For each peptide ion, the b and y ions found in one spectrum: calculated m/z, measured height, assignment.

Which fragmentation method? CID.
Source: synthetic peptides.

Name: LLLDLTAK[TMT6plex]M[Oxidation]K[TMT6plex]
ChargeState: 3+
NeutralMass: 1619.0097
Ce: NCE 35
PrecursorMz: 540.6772
mz: [227.175, 340.259, 376.276, 440.788, 455.286, 476.307, 523.311, 526.831, 549.360, 568.370, 583.373, 622.878, 640.886, 669.418, 697.428, 740.455, 753.970]
intensity: [15, 4, 31, 47, 17, 37, 100, 58, 12, 10, 26, 20, 59, 11, 95, 6, 4]
assignment: ["b2", "b3", "y1", "y3^2+", "b4", "y4^2+", "y2", "y5^2+", "b8^2+", "b5", "y6^2+", "b9^2+", "y7^2+", "b6", "y8^2+", "b7", "y9^2+"]

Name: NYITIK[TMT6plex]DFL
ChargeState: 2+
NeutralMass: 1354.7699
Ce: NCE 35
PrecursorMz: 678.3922
mz: [278.114, 279.170, 391.198, 394.197, 481.797, 483.297, 492.245, 539.839, 605.329, 612.845, 621.371, 751.455, 864.539, 962.587, 965.587, 1077.614, 1078.671]
intensity: [1, 1, 6, 1, 4, 6, 4, 6, 12, 100, 26, 8, 5, 3, 11, 2, 4]
assignment: ["b2", "y2", "b3", "y3", "b6^2+", "y6^2+", "b4", "y7^2+", "b5", "b8^2+", "y8^2+", "y4", "y5", "b6", "y6", "b7", "y7"]

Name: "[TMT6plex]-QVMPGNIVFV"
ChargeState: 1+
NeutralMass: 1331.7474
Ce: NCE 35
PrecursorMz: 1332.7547
mz: [457.297, 588.338, 685.390, 742.412, 745.424, 856.455, 876.465, 969.539, 975.533, 1068.607, 1215.676]
intensity: [19, 63, 2, 5, 24, 40, 10, 72, 1, 100, 71]
assignment: ["b2", "b3", "b4", "b5", "y7", "b6", "y8", "b7", "y9", "b8", "b9"]

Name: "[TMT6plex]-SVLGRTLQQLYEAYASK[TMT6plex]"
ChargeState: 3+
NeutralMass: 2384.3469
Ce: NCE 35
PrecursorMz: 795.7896
mz: [317.202, 371.742, 376.276, 416.271, 422.266, 463.308, 478.808, 529.355, 530.779, 534.345, 542.837, 586.376, 606.867, 651.351, 663.409, 697.408, 715.380, 742.477, 744.940, 768.445, 771.922, 809.462, 822.446, 843.525, 844.980, 897.488, 900.496, 926.512, 929.007, 956.609, 962.031, 985.549, 1005.547, 1035.083, 1060.551, 1084.668, 1173.635, 1212.726, 1301.694, 1325.810, 1429.752, 1488.874, 1617.916, 1688.953, 1852.017, 1923.054]
intensity: [5, 4, 30, 8, 3, 71, 3, 12, 3, 86, 12, 5, 62, 1, 64, 86, 3, 5, 62, 81, 1, 93, 3, 1, 90, 44, 1, 51, 8, 7, 100, 11, 47, 22, 38, 10, 10, 5, 4, 11, 1, 4, 4, 4, 3, 1]
assignment: ["b1", "b5^2+", "y1", "b2", "b6^2+", "y2", "b7^2+", "b3", "y7^2+", "y3", "b8^2+", "b4", "b9^2+", "y9^2+", "b10^2+", "y4", "y10^2+", "b5", "b11^2+", "y5", "y11^2+", "b12^2+", "y12^2+", "b6", "b13^2+", "y6", "y13^2+", "b14^2+", "y14^2+", "b7", "b15^2+", "y15^2+", "b16^2+", "y16^2+", "y7", "b8", "y8", "b9", "y9", "b10", "y10", "b11", "b12", "b13", "b14", "b15"]

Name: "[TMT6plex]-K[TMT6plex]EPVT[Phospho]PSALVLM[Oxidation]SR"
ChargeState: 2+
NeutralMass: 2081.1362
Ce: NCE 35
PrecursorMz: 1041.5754
mz: [522.270, 585.783, 587.428, 621.339, 683.844, 716.471, 731.410, 734.423, 805.460, 813.523, 837.486, 892.492, 911.003, 912.592, 954.520, 989.545, 1093.606, 1170.559, 1269.627, 1348.728, 1366.680, 1461.812, 1495.723, 1560.880, 1673.964, 1821.000, 1908.032]
intensity: [2, 1, 10, 3, 2, 33, 2, 4, 4, 3, 2, 2, 2, 13, 3, 100, 3, 3, 5, 3, 15, 3, 1, 2, 1, 1, 1]
assignment: ["y4", "y10^2+", "b1", "y5", "y12^2+", "b2", "b9^2+", "y6", "y7", "b3", "b11^2+", "y8", "b12^2+", "b4", "b13^2+", "y9", "b5", "y10", "y11", "b8", "y12", "b9", "y13", "b10", "b11", "b12", "b13"]

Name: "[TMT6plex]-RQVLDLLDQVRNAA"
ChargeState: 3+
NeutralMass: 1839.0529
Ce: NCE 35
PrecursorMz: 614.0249
mz: [257.669, 307.203, 363.745, 386.271, 387.199, 421.258, 431.236, 443.741, 477.800, 500.283, 514.330, 530.305, 534.342, 557.796, 591.856, 655.885, 658.363, 663.872, 705.419, 726.482, 727.902, 773.390, 783.470, 840.491, 841.509, 886.474, 954.593, 999.558, 1067.677, 1114.585]
intensity: [2, 3, 5, 4, 1, 100, 6, 2, 24, 8, 16, 7, 28, 24, 76, 18, 31, 2, 9, 4, 2, 20, 4, 8, 25, 9, 5, 32, 3, 5]
assignment: ["b2^2+", "b3^2+", "b4^2+", "b1", "y7^2+", "b5^2+", "y4", "y8^2+", "b6^2+", "y9^2+", "b2", "y5", "b7^2+", "y10^2+", "b8^2+", "b9^2+", "y6", "y12^2+", "b10^2+", "b4", "y13^2+", "y7", "b11^2+", "b12^2+", "b5", "y8", "b6", "y9", "b7", "y10"]

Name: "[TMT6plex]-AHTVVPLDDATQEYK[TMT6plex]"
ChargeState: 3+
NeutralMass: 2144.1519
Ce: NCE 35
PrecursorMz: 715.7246
mz: [270.173, 301.207, 319.695, 369.229, 376.276, 398.724, 417.755, 438.266, 449.248, 474.297, 531.811, 539.339, 589.324, 624.843, 638.382, 668.382, 675.367, 704.862, 737.451, 739.396, 754.396, 796.440, 803.917, 885.449, 897.488, 947.588, 968.525, 1062.615, 1083.552, 1177.641, 1198.579, 1248.679, 1349.726, 1408.716]
intensity: [1, 1, 3, 7, 26, 2, 2, 2, 3, 3, 10, 61, 20, 38, 13, 40, 31, 38, 64, 28, 10, 24, 100, 43, 14, 2, 4, 4, 3, 2, 2, 4, 2, 3]
assignment: ["y2^2+", "b1", "b4^2+", "b5^2+", "y1", "y4^2+", "b6^2+", "b2", "y5^2+", "b7^2+", "b8^2+", "y2", "b9^2+", "b10^2+", "b4", "y3", "b11^2+", "y10^2+", "b5", "b12^2+", "y11^2+", "y4", "b13^2+", "b14^2+", "y5", "b7", "y6", "b8", "y7", "b9", "y8", "b10", "b11", "y10"]

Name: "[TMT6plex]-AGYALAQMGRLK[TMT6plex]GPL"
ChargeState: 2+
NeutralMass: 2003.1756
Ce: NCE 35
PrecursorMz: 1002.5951
mz: [301.207, 358.229, 485.324, 521.292, 592.329, 614.873, 624.840, 643.434, 650.392, 681.382, 705.413, 706.934, 742.453, 756.518, 776.450, 852.495, 860.011, 888.521, 904.509, 912.619, 937.048, 969.641, 1035.549, 1100.681, 1228.740, 1248.672, 1299.777, 1361.756, 1412.861, 1483.898, 1646.961, 1703.983, 1776.036]
intensity: [10, 7, 3, 21, 24, 10, 3, 21, 7, 3, 24, 14, 59, 28, 21, 14, 72, 55, 28, 3, 86, 100, 10, 14, 17, 10, 31, 10, 17, 10, 3, 10, 10]
assignment: ["b1", "b2", "y7^2+", "b3", "b4", "y9^2+", "b10^2+", "y4", "y10^2+", "b11^2+", "b5", "y11^2+", "y12^2+", "y5", "b6", "y14^2+", "b12^2+", "b13^2+", "b7", "y6", "b14^2+", "y7", "b8", "y8", "y9", "b10", "y10", "b11", "y11", "y12", "y13", "y14", "b13"]

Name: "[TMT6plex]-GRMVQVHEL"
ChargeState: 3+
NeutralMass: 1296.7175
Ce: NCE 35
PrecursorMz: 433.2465
mz: [132.102, 261.145, 337.204, 398.203, 401.234, 450.768, 497.272, 506.274, 519.297, 583.819, 900.529]
intensity: [1, 2, 14, 2, 4, 12, 4, 2, 100, 26, 2]
assignment: ["y1", "y2", "b4^2+", "y3", "b5^2+", "b6^2+", "y4", "y8^2+", "b7^2+", "b8^2+", "b6"]

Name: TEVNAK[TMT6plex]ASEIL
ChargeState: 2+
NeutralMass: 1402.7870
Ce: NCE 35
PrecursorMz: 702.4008
mz: [231.098, 245.186, 330.166, 374.229, 436.756, 444.209, 461.261, 472.274, 480.800, 515.246, 515.790, 532.298, 537.821, 580.311, 587.356, 636.854, 651.877, 872.504, 889.556, 943.541, 960.593, 1030.573, 1074.636, 1159.616, 1173.704]
intensity: [3, 2, 3, 3, 1, 2, 2, 5, 3, 5, 6, 5, 11, 36, 28, 100, 3, 8, 4, 8, 2, 6, 5, 8, 5]
assignment: ["b2", "y2", "b3", "y3", "b6^2+", "b4", "y4", "b7^2+", "y7^2+", "b5", "b8^2+", "y5", "y8^2+", "b9^2+", "y9^2+", "b10^2+", "y10^2+", "b6", "y6", "b7", "y7", "b8", "y8", "b9", "y9"]

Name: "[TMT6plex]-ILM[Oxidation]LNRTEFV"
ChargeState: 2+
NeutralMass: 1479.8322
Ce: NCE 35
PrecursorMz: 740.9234
mz: [265.155, 343.254, 456.338, 493.805, 495.245, 544.328, 569.800, 603.374, 608.850, 651.346, 682.384, 716.458, 765.389, 830.501, 878.473, 1025.508, 1138.593, 1216.692]
intensity: [6, 33, 22, 17, 11, 11, 6, 28, 100, 44, 89, 17, 11, 6, 17, 11, 22, 6]
assignment: ["y2", "b1", "b2", "b6^2+", "y4", "b7^2+", "y9^2+", "b3", "b8^2+", "y5", "b9^2+", "b4", "y6", "b5", "y7", "y8", "y9", "b8"]

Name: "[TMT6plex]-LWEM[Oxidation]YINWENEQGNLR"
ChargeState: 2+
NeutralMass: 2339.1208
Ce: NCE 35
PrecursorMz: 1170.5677
mz: [343.254, 459.267, 529.334, 587.326, 630.292, 658.376, 716.369, 805.412, 830.411, 906.404, 959.454, 968.475, 999.444, 1081.559, 1145.533, 1195.602, 1259.576, 1372.660, 1381.681, 1510.724, 1535.724, 1624.767, 1682.759, 1753.809, 1811.802, 1881.868, 1997.881]
intensity: [19, 6, 23, 42, 10, 71, 16, 16, 74, 6, 48, 39, 10, 74, 61, 35, 100, 42, 19, 26, 35, 3, 23, 16, 13, 13, 19]
assignment: ["b1", "y4", "b2", "y5", "y10^2+", "b3", "y6", "b4", "y7", "y14^2+", "y8", "b5", "y15^2+", "b6", "y9", "b7", "y10", "y11", "b8", "b9", "y12", "b10", "y13", "b11", "y14", "b12", "y15"]